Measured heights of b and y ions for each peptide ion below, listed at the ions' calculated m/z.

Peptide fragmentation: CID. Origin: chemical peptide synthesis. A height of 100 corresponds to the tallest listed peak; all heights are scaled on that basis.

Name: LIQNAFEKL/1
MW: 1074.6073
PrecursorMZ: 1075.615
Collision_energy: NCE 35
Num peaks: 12
355.234 5 b3
389.239 3 y3
469.277 16 b4
536.308 37 y4
540.314 83 b5
607.345 38 y5
687.382 64 b6
721.388 50 y6
816.425 100 b7
849.446 37 y7
944.520 45 b8
962.531 55 y8

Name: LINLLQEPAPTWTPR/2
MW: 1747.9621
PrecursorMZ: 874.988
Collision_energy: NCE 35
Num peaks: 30
272.172 4 y2
341.218 6 b3
373.219 11 y3
454.302 10 b4
463.248 1 y8²⁺
559.299 2 y4
567.386 14 b5
591.799 1 y10²⁺
648.341 1 y11²⁺
660.346 2 y5
695.445 11 b6
704.883 2 y12²⁺
757.399 24 y6
761.904 8 y13²⁺
818.446 1 y14²⁺
824.488 39 b7
828.436 3 y7
921.540 2 b8
925.489 100 y8
992.578 14 b9
1054.532 31 y9
1089.630 1 b10
1182.590 31 y10
1190.678 2 b11
1295.674 11 y11
1376.757 16 b12
1408.758 2 y12
1477.805 11 b13
1522.801 1 y13
1574.858 1 b14

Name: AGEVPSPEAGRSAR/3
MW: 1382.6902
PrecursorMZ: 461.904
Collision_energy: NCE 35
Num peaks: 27
129.066 1 b2
175.119 1 y1
245.148 1 y4²⁺
246.156 1 y2
258.108 8 b3
273.659 1 y5²⁺
309.178 1 y6²⁺
333.188 1 y3
357.177 27 b4
422.225 2 y8²⁺
454.230 1 b5
489.289 1 y4
514.268 100 y10²⁺
526.262 1 b11²⁺
541.262 1 b6
546.311 1 y5
563.802 15 y11²⁺
569.778 1 b12²⁺
605.297 1 b13²⁺
628.323 6 y12²⁺
638.314 1 b7
656.834 3 y13²⁺
746.390 1 y7
767.357 1 b8
838.394 1 b9
895.416 1 b10
1051.517 1 b11

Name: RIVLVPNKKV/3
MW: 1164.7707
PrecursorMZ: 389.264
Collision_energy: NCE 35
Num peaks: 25
118.086 1 y1
135.600 1 b2²⁺
185.134 1 b3²⁺
241.676 1 b4²⁺
244.663 1 y4²⁺
246.181 1 y2
270.192 1 b2
291.210 4 b5²⁺
293.190 100 y5²⁺
339.737 1 b6²⁺
342.724 6 y6²⁺
369.261 9 b3
374.276 8 y3
448.800 1 y8²⁺
460.806 1 b8²⁺
482.345 90 b4
488.319 4 y4
505.342 1 y9²⁺
524.853 13 b9²⁺
581.413 44 b5
585.372 79 y5
678.466 1 b6
684.440 1 y6
797.524 1 y7
920.604 1 b8

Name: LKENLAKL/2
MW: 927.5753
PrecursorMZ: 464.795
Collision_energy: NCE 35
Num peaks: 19
132.102 1 y1
242.186 21 b2
243.140 5 b4²⁺
260.197 15 y2
279.684 1 y5²⁺
331.234 10 y3
335.200 1 b6²⁺
344.205 1 y6²⁺
371.229 10 b3
399.248 15 b7²⁺
408.253 51 y7²⁺
444.318 4 y4
485.272 3 b4
558.361 13 y5
598.356 9 b5
669.393 69 b6
687.404 100 y6
797.488 18 b7
815.499 8 y7

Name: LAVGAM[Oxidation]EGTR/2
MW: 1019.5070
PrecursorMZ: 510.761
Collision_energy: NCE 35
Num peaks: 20
175.119 1 y1
185.128 9 b2
276.167 1 y2
284.197 6 b3
333.188 3 y3
341.218 3 b4
369.166 1 y7²⁺
412.255 2 b5
418.700 100 y8²⁺
454.219 6 y9²⁺
462.231 3 y4
559.291 2 b6
609.266 6 y5
680.303 7 y6
688.333 2 b7
737.325 41 y7
745.355 1 b8
836.393 16 y8
846.403 1 b9
907.430 2 y9

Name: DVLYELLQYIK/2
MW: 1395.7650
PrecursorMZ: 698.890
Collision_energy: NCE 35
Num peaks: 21
215.103 7 b2
260.197 5 y2
328.187 14 b3
389.247 1 y6²⁺
423.260 39 y3
491.250 10 b4
535.300 4 y8²⁺
551.319 45 y4
591.842 35 y9²⁺
620.293 10 b5
641.376 2 y10²⁺
664.403 21 y5
733.377 20 b6
777.487 15 y6
846.461 51 b7
906.529 27 y7
974.519 28 b8
1069.593 38 y8
1137.583 20 b9
1182.677 16 y9
1250.667 100 b10

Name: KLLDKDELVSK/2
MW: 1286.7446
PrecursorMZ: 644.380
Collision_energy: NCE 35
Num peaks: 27
234.145 20 y2
242.186 6 b2
333.213 7 y3
355.270 5 b3
357.213 5 b6²⁺
409.735 11 y7²⁺
421.735 1 b7²⁺
446.297 14 y4
467.248 3 y8²⁺
470.297 34 b4
478.277 2 b8²⁺
523.790 14 y9²⁺
527.811 11 b9²⁺
571.327 13 b10²⁺
575.340 26 y5
580.332 100 y10²⁺
598.392 13 b5
690.367 18 y6
713.419 16 b6
818.462 39 y7
842.462 9 b7
933.489 25 y8
955.546 11 b8
1046.573 38 y9
1054.614 48 b9
1141.646 17 b10
1159.657 23 y10

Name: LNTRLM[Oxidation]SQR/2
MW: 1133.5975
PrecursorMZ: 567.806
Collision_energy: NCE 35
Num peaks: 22
175.119 22 y1
228.134 11 b2
243.145 1 b4²⁺
269.126 4 y4²⁺
299.687 3 b5²⁺
303.178 9 y2
325.668 3 y5²⁺
329.182 6 b3
373.205 12 b6²⁺
390.210 19 y3
454.243 17 y7²⁺
480.750 12 b8²⁺
485.283 30 b4
511.264 24 y8²⁺
537.245 100 y4
598.367 12 b5
650.329 23 y5
745.403 20 b6
806.430 4 y6
832.435 11 b7
907.478 1 y7
960.493 34 b8

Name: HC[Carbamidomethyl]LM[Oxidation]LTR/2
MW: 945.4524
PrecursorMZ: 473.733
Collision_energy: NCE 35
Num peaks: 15
175.119 7 y1
276.167 5 y2
298.097 60 b2
325.189 1 y5²⁺
336.154 1 b5²⁺
386.678 2 b6²⁺
389.251 7 y3
405.204 17 y6²⁺
411.181 5 b3
536.286 15 y4
558.216 6 b4
649.370 90 y5
671.300 6 b5
772.348 7 b6
809.401 100 y6

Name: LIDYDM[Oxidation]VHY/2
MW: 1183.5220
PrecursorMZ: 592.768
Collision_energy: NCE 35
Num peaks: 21
182.081 1 y1
227.175 18 b2
283.126 1 y4²⁺
319.140 2 y2
340.639 1 y5²⁺
342.202 9 b3
418.208 2 y3
422.171 1 y6²⁺
479.684 3 y7²⁺
502.231 4 b8²⁺
505.266 3 b4
536.226 4 y8²⁺
565.244 5 y4
620.293 2 b5
680.271 12 y5
767.328 1 b6
843.334 14 y6
866.396 2 b7
958.361 100 y7
1003.455 1 b8
1071.445 2 y8

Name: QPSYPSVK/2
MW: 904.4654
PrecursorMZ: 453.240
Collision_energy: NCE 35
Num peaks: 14
147.113 2 y1
226.119 1 b2
246.181 2 y2
297.168 1 y5²⁺
313.151 1 b3
333.213 3 y3
340.684 7 y6²⁺
389.211 2 y7²⁺
430.266 100 y4
593.329 2 y5
660.299 1 b6
680.361 5 y6
759.367 1 b7
777.414 1 y7

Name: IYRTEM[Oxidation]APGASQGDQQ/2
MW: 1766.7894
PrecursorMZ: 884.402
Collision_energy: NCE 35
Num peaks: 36
275.135 3 y2
277.155 1 b2
390.162 2 y3
433.256 12 b3
447.183 7 y4
518.250 1 b9²⁺
534.303 5 b4
553.769 1 b10²⁺
575.242 14 y5
597.285 1 b11²⁺
661.314 2 b12²⁺
662.274 40 y6
663.346 29 b5
689.825 1 b13²⁺
733.311 7 y7
746.328 17 y14²⁺
747.338 8 b14²⁺
790.333 10 y8
810.381 51 b6
811.367 100 b15²⁺
827.860 3 y15²⁺
881.419 1 b7
887.385 5 y9
958.422 37 y10
978.471 8 b8
1035.493 11 b9
1105.458 11 y11
1106.530 81 b10
1193.562 31 b11
1234.500 4 y12
1321.620 34 b12
1335.548 15 y13
1378.642 7 b13
1491.649 2 y14
1493.669 24 b14
1621.728 5 b15

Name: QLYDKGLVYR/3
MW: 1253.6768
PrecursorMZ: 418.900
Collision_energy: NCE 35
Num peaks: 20
169.595 2 y2²⁺
175.119 5 y1
219.129 28 y3²⁺
242.150 5 b2
275.671 6 y4²⁺
304.182 15 y5²⁺
338.182 84 y2
368.229 23 y6²⁺
405.213 4 b3
425.743 27 y7²⁺
437.251 100 y3
507.274 80 y8²⁺
520.240 3 b4
550.335 6 y4
563.816 5 y9²⁺
607.356 11 y5
648.335 2 b5
735.451 1 y6
818.441 1 b7
850.478 1 y7